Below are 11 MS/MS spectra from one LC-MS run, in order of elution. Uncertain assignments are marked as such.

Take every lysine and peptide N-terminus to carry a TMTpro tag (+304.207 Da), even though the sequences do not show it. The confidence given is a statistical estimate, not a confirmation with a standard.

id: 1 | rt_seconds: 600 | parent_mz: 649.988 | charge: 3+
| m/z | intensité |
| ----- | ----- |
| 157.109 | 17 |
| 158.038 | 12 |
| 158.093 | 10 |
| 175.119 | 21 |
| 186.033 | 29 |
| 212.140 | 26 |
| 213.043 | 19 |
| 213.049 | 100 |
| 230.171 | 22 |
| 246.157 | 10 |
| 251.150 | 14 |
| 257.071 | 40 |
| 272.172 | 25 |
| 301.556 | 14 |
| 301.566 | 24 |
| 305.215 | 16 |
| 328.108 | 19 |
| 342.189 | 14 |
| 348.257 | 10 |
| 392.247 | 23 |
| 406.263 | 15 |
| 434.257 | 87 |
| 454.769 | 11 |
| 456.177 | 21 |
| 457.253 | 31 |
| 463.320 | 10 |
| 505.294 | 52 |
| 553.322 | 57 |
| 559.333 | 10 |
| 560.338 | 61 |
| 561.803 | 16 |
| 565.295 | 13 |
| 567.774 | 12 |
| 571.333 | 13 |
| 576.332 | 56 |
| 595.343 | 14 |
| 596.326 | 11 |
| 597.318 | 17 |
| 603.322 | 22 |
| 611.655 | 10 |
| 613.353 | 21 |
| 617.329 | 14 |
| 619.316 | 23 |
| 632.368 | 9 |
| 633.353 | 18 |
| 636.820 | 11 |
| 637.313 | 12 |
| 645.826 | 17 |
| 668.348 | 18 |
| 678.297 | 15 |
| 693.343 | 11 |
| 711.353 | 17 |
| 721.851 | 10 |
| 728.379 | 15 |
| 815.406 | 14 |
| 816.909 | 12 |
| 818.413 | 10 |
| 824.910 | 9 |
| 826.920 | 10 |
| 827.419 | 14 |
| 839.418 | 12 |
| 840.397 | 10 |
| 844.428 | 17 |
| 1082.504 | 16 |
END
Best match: SVS(ph)PHRGDDQGRPR (probable)
Mods: phosphorylation on S3
Elemental formula: C70[13C]7H128N27[15N]2O28P
Taxon: Mus musculus
Precursor neutral mass: 1946.942 Da
Ions assigned: 157.109: y1-18 | 158.093: y1-17 | 175.119: y1 | 272.172: y2 | 305.215: whole tag | 342.189: int QGR | 392.247: b1 | 463.320: a2 | 560.338: b3-98 | 561.803: b8-98^2+ | 596.326: y5-17 | 613.353: y5 | 617.329: prec-98^3+ | 619.316: b9-98^2+ | 636.820: y11-18^2+ | 637.313: y11-17^2+ | 645.826: y11^2+ | 678.297: int PHRGDD | 711.353: y6-17 | 728.379: y6

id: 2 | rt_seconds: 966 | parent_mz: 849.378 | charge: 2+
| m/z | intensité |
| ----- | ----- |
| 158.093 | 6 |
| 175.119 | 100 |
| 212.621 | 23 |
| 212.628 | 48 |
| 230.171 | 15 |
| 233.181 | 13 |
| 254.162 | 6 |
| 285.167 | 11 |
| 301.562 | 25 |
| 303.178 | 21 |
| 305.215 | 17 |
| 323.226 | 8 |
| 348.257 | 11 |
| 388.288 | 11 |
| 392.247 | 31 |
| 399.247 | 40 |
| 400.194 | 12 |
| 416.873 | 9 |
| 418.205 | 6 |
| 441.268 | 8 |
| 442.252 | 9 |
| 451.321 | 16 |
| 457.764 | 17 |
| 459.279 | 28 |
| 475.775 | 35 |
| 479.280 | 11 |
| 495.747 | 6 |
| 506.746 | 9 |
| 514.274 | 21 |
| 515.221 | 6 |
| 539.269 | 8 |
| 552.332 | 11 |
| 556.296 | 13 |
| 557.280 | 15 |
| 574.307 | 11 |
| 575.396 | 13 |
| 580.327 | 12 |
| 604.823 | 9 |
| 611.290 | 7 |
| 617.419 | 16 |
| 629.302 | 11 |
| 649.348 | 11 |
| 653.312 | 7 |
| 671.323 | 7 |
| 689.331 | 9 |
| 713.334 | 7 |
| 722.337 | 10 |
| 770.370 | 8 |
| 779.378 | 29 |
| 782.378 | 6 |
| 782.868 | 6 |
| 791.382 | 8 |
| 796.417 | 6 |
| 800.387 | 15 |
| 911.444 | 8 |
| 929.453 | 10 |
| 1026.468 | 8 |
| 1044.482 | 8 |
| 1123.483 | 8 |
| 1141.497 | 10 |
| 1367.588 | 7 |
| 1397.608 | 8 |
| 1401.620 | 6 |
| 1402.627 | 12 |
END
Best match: SSTS(ph)FDDDAGRR (probable)
Mods: phosphorylation on S4
Elemental formula: C59[13C]7H106N19[15N]2O29P
Taxon: Mus musculus
Precursor neutral mass: 1696.741 Da
Ions assigned: 158.093: y1-17 | 175.119: y1 | 285.167: int AGR | 305.215: whole tag | 392.247: b1 | 400.194: int DAGR | 441.268: y4-18 | 442.252: y4-17 | 459.279: y4 | 479.280: b2 | 552.332: a3 | 556.296: y5-18 | 557.280: y5-17 | 574.307: y5 | 580.327: b3 | 649.348: b4-98 | 671.323: y6-18 | 689.331: y6 | 713.334: b11-98^2+ | 796.417: b5-98 | 800.387: prec-98^2+ | 911.444: b6-98 | 1026.468: b7-98 | 1141.497: b8-98

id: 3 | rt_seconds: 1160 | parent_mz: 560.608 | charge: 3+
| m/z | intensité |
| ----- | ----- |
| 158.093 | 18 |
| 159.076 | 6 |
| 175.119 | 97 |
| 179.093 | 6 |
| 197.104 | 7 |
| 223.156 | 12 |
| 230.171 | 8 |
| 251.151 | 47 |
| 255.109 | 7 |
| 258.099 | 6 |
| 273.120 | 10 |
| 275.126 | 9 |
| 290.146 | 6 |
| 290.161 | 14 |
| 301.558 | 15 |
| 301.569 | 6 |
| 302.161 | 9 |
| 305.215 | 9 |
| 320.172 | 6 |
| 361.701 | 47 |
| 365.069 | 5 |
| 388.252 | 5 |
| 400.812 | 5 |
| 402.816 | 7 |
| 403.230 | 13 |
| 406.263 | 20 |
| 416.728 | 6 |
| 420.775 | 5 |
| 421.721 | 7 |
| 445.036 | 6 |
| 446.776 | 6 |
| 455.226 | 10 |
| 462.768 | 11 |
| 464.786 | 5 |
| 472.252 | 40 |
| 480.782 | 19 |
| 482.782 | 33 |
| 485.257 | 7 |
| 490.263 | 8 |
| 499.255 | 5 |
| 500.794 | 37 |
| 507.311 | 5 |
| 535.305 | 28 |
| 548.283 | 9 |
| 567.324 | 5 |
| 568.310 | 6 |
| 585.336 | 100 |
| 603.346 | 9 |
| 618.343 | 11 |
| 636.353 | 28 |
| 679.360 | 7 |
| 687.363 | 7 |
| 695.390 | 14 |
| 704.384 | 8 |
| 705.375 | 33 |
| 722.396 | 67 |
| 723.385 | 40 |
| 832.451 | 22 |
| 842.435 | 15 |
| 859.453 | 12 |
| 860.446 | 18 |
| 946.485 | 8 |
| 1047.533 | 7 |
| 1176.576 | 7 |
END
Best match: TETSHHLS(ph)LDR (secure)
Mods: phosphorylation on S8
Elemental formula: C61[13C]7H112N19[15N]2O26P
Taxon: Mus musculus
Precursor neutral mass: 1678.802 Da
Ions assigned: 158.093: y1-17 | 175.119: y1 | 223.156: int HL-28 | 251.151: int HL | 273.120: y2-17 | 275.126: int HH | 290.146: y2 | 305.215: whole tag | 361.701: y6-98^2+ | 403.230: y3 | 406.263: b1 | 421.721: b5-18^2+ | 472.252: y4-98 | 499.255: b6^2+ | 507.311: a2 | 535.305: b2 | 585.336: y5-98 | 618.343: b3-18 | 636.353: b3 | 695.390: a4 | 705.375: b4-18 | 722.396: y6-98 | 723.385: b4 | 832.451: a5 | 842.435: b5-18 | 859.453: y7-98 | 860.446: b5 | 946.485: y8-98 | 1047.533: y9-98 | 1176.576: y10-98

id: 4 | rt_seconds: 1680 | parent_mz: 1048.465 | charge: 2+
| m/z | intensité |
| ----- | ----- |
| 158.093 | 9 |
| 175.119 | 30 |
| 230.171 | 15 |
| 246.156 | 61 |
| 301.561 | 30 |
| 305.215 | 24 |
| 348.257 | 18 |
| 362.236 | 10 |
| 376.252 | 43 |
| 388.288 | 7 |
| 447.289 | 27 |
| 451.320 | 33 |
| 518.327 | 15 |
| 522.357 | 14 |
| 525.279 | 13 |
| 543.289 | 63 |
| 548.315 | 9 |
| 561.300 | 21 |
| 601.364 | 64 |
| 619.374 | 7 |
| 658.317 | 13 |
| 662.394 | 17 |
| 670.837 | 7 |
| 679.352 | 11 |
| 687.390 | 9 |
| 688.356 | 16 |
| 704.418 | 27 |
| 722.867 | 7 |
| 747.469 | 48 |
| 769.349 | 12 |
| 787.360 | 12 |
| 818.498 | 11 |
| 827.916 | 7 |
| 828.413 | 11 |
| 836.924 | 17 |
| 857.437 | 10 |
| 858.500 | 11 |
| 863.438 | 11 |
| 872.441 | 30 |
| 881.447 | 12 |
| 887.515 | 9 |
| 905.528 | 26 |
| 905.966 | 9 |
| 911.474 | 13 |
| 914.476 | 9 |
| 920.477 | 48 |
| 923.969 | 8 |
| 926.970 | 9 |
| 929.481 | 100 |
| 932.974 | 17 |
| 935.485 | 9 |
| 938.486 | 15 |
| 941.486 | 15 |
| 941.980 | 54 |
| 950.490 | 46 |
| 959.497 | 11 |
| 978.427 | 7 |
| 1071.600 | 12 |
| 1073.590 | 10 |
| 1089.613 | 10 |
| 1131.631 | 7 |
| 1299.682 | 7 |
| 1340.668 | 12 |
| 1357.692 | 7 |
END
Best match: GWRPS(ph)SREDS(ph)VEAR (uncertain); alternatively GWRPSS(ph)REDS(ph)VEAR (uncertain)
Taxon: Mus musculus
Precursor neutral mass: 2094.915 Da
Ions assigned for the leading candidate: 158.093: y1-17 | 175.119: y1 | 246.156: y2 | 305.215: whole tag | 362.236: b1 | 543.289: y5-98 | 548.315: b2 | 658.317: y6-98 | 679.352: b9-98^2+ | 687.390: b3-17 | 704.418: b3 | 787.360: y7-98 | 1357.692: b9-98

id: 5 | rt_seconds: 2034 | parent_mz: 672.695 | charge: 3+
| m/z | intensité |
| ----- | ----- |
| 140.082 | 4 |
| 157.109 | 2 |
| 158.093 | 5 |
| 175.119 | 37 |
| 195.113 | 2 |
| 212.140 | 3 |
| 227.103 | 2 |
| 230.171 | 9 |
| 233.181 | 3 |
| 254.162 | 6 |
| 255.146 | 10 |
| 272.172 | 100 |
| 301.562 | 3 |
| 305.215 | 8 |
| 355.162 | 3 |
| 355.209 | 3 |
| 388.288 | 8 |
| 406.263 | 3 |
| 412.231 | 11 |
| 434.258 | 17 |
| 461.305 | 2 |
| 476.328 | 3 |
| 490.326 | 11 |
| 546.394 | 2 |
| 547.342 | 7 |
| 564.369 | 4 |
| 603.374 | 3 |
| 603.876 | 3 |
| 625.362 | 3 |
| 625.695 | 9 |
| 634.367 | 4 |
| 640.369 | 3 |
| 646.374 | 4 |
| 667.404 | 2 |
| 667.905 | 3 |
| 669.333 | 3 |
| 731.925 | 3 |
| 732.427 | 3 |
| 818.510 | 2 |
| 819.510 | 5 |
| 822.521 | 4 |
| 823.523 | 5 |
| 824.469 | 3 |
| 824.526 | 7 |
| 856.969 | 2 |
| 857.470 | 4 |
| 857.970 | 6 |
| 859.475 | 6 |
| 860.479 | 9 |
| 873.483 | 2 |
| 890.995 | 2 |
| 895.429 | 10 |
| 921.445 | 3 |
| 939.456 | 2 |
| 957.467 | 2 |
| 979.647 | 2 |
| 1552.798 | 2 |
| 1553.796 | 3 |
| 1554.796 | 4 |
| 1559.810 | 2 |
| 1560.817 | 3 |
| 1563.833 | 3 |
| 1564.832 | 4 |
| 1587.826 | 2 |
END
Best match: ELKPEQETT(ph)PR (probable)
Mods: phosphorylation on T9
Elemental formula: C72[13C]14H145N18[15N]4O30P
Taxon: Mus musculus
Precursor neutral mass: 2015.063 Da
Ions assigned: 157.109: y1-18 | 158.093: y1-17 | 175.119: y1 | 227.103: int PE | 254.162: y2-18 | 255.146: y2-17 | 272.172: y2 | 305.215: whole tag | 355.162: int PEQ | 355.209: y3-98 | 406.263: a1 | 434.258: b1 | 490.326: b3^2+ | 546.394: int LK | 547.342: b2 | 603.374: b5^2+ | 603.876: b5^2+ 13C | 667.404: b6^2+ | 667.905: b6^2+ 13C | 731.925: b7^2+ | 732.427: b7^2+ 13C | 939.456: y8-98 | 979.647: b3

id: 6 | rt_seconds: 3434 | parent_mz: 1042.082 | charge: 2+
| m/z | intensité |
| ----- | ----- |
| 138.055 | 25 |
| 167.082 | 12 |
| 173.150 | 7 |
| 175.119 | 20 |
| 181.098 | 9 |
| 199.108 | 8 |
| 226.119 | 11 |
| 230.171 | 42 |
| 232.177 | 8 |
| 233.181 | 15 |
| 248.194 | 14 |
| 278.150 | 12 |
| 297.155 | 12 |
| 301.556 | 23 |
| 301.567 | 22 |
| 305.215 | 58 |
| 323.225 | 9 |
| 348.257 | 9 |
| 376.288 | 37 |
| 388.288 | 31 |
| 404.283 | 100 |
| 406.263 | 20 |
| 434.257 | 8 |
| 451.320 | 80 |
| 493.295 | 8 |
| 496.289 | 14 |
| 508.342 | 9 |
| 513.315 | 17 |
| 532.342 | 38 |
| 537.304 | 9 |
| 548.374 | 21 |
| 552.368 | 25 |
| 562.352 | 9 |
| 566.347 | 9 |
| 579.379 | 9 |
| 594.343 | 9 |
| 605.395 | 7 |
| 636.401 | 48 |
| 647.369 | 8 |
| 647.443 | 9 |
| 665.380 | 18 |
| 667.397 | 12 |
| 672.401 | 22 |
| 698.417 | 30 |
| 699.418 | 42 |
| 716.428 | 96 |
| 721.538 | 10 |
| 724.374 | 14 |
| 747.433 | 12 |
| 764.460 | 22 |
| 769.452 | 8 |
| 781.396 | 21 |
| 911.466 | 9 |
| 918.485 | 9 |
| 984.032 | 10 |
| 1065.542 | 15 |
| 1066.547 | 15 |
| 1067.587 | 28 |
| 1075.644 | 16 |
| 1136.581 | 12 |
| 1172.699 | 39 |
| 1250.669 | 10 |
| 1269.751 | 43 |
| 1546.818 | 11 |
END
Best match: VQTT(ph)PPPTIQGQK (probable); alternatively VQT(ph)TPPPTIQGQK (outside chance)
Mods: phosphorylation on T4
Elemental formula: C77[13C]14H154N19[15N]4O29P
Taxon: Mus musculus
Precursor neutral mass: 2082.149 Da
Ions assigned for the leading candidate: 181.098: int PT-18 | 199.108: int PT | 305.215: whole tag | 376.288: a1 | 404.283: b1 | 451.320: y1 | 532.342: b2 | 537.304: int PPTIQ | 562.352: y2-17 | 579.379: y2 | 605.395: a3 | 636.401: y3 | 716.428: b4-98 | 747.433: y4-17 | 764.460: y4 | 911.466: b5 | 1075.644: y7 | 1172.699: y8 | 1269.751: y9

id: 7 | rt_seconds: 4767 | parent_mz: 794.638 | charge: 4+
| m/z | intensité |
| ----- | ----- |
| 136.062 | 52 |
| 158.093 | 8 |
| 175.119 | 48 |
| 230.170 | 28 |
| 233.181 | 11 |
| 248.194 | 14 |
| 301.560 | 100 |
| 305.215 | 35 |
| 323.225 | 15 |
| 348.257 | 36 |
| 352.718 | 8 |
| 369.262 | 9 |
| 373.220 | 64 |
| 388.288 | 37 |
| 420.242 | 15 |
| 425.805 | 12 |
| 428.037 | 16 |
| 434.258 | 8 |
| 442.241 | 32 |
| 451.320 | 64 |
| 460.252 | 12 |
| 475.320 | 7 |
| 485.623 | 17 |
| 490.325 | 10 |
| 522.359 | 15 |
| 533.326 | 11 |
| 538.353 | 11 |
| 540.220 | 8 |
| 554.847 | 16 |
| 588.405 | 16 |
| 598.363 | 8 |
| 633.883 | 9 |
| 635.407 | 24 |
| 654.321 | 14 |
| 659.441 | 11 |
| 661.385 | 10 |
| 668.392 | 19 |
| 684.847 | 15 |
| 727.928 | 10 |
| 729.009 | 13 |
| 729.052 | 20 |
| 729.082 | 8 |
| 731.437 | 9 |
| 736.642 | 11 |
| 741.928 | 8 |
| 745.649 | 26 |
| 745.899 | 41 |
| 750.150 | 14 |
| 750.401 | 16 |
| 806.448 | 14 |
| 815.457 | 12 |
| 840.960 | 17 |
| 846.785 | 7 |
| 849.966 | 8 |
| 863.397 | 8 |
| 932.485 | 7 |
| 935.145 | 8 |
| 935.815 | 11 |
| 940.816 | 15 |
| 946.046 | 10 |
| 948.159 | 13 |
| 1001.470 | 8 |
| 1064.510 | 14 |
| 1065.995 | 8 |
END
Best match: KLEESAS(ph)FESLSPSSRPDS(ph)PTR (probable)
Mods: phosphorylation on S7 and phosphorylation on S19
Elemental formula: C117[13C]14H215N31[15N]4O51P2
Taxon: Mus musculus
Precursor neutral mass: 3174.523 Da
Ions assigned: 158.093: y1-17 | 175.119: y1 | 305.215: whole tag | 369.262: b1^2+ | 373.220: y3 | 425.805: b2^2+ | 442.241: y4-98 | 490.325: b3^2+ | 540.220: y4 | 554.847: b4^2+ | 598.363: b5^2+ | 633.883: b6^2+ | 654.321: y6-98 | 668.392: b7-98^2+ | 684.847: y13-98^2+ | 741.928: b8-98^2+ | 806.448: b9-98^2+ | 849.966: b10-98^2+

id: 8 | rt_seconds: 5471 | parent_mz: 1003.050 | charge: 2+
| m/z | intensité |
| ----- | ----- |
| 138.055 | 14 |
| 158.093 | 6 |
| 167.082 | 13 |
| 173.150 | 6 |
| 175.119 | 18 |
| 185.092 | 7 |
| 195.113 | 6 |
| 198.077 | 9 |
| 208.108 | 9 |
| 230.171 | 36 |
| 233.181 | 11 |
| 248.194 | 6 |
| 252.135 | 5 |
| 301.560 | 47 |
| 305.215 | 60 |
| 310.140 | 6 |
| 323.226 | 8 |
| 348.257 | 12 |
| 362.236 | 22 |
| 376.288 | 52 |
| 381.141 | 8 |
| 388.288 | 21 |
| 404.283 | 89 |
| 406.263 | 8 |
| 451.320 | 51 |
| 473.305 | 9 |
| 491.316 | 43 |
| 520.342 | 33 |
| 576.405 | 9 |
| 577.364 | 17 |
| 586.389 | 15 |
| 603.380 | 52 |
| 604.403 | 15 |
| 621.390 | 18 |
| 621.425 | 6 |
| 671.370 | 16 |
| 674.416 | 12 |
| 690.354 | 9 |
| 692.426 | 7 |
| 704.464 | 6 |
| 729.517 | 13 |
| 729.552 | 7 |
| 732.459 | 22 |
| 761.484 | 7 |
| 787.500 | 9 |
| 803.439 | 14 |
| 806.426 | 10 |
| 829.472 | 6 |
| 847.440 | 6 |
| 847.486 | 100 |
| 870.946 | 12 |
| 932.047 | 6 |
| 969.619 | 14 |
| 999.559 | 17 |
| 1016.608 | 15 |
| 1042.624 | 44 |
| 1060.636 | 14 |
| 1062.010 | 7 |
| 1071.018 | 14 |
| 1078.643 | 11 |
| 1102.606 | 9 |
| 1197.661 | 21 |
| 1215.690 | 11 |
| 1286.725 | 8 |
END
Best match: VSLQDPSALATS(ph)K (probable)
Mods: phosphorylation on S12
Elemental formula: C72[13C]14H148N17[15N]4O30P
Taxon: Mus musculus
Precursor neutral mass: 2004.085 Da
Ions assigned: 167.082: int PS-18 | 185.092: int PS | 305.215: whole tag | 376.288: a1 | 404.283: b1 | 451.320: y1 | 473.305: b2-18 | 491.316: b2 | 520.342: y2-98 | 576.405: a3 | 586.389: b3-18 | 604.403: b3 | 621.390: y3-98 | 692.426: y4-98 | 704.464: a4 | 732.459: b4 | 829.472: b5-18 | 847.486: b5 | 1060.636: y8-98 | 1102.606: b8 | 1215.690: b9 | 1286.725: b10

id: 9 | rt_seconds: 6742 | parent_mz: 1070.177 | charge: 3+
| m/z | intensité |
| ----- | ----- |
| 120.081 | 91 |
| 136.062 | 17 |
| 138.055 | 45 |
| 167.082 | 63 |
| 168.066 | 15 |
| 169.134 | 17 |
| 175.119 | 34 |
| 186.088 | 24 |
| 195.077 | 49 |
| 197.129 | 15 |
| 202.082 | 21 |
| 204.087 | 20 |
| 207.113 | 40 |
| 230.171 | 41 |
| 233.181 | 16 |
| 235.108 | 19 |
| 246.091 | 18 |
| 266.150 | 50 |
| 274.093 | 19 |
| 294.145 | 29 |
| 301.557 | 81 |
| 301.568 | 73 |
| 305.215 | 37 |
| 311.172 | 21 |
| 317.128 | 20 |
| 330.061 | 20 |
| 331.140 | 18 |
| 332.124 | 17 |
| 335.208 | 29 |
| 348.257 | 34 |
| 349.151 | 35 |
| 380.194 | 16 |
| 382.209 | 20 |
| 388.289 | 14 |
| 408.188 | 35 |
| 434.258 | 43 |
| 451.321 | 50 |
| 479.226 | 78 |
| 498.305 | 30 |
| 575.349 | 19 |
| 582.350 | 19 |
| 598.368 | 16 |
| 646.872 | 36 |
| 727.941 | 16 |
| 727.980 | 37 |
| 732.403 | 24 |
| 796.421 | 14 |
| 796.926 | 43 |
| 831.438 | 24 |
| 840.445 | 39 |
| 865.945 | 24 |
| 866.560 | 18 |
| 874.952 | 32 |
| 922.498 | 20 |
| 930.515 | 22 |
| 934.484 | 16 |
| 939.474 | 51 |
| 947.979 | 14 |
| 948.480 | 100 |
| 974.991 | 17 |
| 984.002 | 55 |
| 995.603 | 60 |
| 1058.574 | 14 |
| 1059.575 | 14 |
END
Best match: EKEPAEGNES(ph)SEAPSPVNAMNSFV (outside chance); alternatively EKEPAEGNESS(ph)EAPSPVNAMNSFV (outside chance); alternatively EKEPAEGNESSEAPS(ph)PVNAMNSFV (outside chance)
Taxon: Mus musculus
Precursor neutral mass: 3207.509 Da
Ions assigned for the leading candidate: 120.081: F immonium | 305.215: whole tag | 311.172: int PVN | 317.128: int NAM | 331.140: int NSF-18 | 349.151: int NSF | 382.209: int PVNA | 434.258: b1 | 498.305: b3^2+ | 582.350: b5^2+ | 646.872: b6^2+ | 732.403: b8^2+ | 796.926: b9^2+ | 831.438: b10-98^2+ | 866.560: b2 | 874.952: b11-98^2+ | 939.474: b12-98^2+ | 974.991: b13-98^2+ | 995.603: b3

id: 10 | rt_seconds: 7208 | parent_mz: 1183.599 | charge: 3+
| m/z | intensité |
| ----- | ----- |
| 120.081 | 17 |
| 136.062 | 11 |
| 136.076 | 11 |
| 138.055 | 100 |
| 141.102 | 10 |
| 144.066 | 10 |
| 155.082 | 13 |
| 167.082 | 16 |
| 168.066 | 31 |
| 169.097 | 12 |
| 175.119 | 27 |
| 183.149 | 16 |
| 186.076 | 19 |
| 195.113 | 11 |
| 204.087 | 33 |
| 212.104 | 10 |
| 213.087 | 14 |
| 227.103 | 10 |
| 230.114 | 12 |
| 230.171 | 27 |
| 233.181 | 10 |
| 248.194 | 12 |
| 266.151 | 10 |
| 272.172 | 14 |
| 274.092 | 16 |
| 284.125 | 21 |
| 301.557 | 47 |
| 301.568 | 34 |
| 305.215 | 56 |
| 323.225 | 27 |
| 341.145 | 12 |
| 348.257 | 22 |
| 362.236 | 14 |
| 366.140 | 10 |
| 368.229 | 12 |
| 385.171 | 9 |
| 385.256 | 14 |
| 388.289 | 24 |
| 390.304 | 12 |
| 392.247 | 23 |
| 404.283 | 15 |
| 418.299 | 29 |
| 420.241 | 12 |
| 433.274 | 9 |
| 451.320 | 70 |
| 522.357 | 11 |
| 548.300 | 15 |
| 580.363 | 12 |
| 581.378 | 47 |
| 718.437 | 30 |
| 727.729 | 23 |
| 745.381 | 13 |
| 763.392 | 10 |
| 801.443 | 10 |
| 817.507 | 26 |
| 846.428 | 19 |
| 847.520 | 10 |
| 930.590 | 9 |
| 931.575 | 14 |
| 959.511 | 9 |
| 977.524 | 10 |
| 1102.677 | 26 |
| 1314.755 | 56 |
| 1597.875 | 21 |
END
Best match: SSS(ph)SQTLTQFDSNIAPADPDTAIVHPVPIR (outside chance); alternatively SSSSQT(ph)LTQFDSNIAPADPDTAIVHPVPIR (outside chance); alternatively SS(ph)SSQTLTQFDSNIAPADPDTAIVHPVPIR (outside chance); alternatively SSSS(ph)QTLTQFDSNIAPADPDTAIVHPVPIR (outside chance)
Taxon: Mus musculus
Precursor neutral mass: 3547.775 Da
Ions assigned for the leading candidate: 120.081: F immonium | 175.119: y1 | 284.125: int PAD | 305.215: whole tag | 368.229: y3-17 | 385.171: int PDTA | 385.256: y3 | 392.247: b1 | 548.300: b3-98 | 581.378: y5 | 718.437: y6 | 763.392: b5-98 | 817.507: y7 | 930.590: y8 | 977.524: b7-98 | 1102.677: y10 | 1314.755: y12 | 1597.875: y15

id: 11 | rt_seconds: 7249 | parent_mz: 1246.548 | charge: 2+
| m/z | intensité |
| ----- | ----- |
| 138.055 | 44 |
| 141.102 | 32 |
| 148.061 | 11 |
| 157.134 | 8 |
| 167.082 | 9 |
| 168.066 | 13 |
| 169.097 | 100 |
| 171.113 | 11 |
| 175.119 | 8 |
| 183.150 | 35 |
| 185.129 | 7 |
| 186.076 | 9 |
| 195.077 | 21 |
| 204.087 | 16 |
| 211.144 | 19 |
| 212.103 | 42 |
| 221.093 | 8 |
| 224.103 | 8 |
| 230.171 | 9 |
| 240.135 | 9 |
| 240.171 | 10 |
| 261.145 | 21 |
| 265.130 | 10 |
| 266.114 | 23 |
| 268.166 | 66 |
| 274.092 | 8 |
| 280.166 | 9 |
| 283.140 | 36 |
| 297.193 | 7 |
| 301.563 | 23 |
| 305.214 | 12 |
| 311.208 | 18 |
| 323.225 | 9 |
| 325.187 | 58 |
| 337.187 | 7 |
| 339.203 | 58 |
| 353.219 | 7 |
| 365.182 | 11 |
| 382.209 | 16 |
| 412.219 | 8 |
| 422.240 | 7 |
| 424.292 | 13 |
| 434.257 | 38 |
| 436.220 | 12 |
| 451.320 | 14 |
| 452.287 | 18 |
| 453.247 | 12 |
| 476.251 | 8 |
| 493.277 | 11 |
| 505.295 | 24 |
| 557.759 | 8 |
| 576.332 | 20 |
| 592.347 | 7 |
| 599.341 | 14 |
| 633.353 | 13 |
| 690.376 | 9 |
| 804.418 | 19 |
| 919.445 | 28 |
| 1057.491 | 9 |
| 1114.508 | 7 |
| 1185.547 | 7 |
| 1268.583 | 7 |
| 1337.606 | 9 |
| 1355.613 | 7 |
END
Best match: EAAGGNDS(ph)SGATS(ph)PINPAVALE (uncertain); alternatively EAAGGNDSS(ph)GATS(ph)PINPAVALE (outside chance)
Precursor neutral mass: 2491.081 Da
Ions assigned for the leading candidate: 148.061: y1 | 261.145: y2 | 305.214: whole tag | 434.257: b1 | 505.295: b2 | 576.332: b3 | 599.341: y6 | 633.353: b4 | 690.376: b5 | 804.418: b6 | 919.445: b7

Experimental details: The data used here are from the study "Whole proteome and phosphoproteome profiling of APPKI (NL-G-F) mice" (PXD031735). Organism(s): Mus musculus. Brains lysed, digested, labeled with 16 TMT tags and pooled; basic pH RP fractionation, 95% phosphopeptide enrichment and 5% whole proteome; nano-LC 2.5 h (proteome) or 4 h (phospho) gradient on Q Exactive HF. Sample details: material: brain. The protein sample was treated with trypsin for digestion. Note that the data were acquired on Q Exactive HF with HCD fragmentation.